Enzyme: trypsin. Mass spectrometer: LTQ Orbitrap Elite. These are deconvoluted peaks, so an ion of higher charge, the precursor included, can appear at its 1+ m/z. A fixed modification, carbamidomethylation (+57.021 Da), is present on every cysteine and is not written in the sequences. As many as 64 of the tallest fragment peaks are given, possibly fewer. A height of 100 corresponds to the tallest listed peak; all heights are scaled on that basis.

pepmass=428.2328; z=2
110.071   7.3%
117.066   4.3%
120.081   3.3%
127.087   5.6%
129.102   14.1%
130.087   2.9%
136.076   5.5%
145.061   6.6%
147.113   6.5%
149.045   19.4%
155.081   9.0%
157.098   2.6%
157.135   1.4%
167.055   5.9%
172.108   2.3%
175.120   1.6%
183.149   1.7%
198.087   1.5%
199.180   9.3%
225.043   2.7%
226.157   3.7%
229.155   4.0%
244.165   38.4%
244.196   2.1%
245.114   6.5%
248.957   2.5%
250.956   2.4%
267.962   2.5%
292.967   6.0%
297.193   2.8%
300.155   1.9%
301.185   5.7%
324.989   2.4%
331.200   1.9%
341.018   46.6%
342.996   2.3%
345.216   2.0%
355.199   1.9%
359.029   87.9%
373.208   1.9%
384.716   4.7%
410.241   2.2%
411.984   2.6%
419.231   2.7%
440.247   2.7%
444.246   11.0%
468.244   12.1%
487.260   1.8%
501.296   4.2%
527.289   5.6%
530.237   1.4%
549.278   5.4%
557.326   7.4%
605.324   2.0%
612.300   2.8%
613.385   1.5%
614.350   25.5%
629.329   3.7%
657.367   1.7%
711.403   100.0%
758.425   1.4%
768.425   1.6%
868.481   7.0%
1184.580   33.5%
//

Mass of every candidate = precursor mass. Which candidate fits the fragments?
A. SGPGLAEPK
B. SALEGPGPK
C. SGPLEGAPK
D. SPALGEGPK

The peptide is SGPGLAEPK (A).

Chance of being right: 0.99
Identified fragments: 117.066 is a2, 129.102 is y1-H2O, 130.087 is y1-NH3, 145.061 is b2, 147.113 is y1, 226.157 is y2-H2O, 244.165 is y2, 355.199 is y3-H2O, 373.208 is y3, 384.716 is y8(2+), 419.231 is precursor-H2O(2+), 444.246 is y4, 468.244 is int PGLAE, 557.326 is y5, 612.300 is b7, 614.350 is y6, 711.403 is y7, 768.425 is y8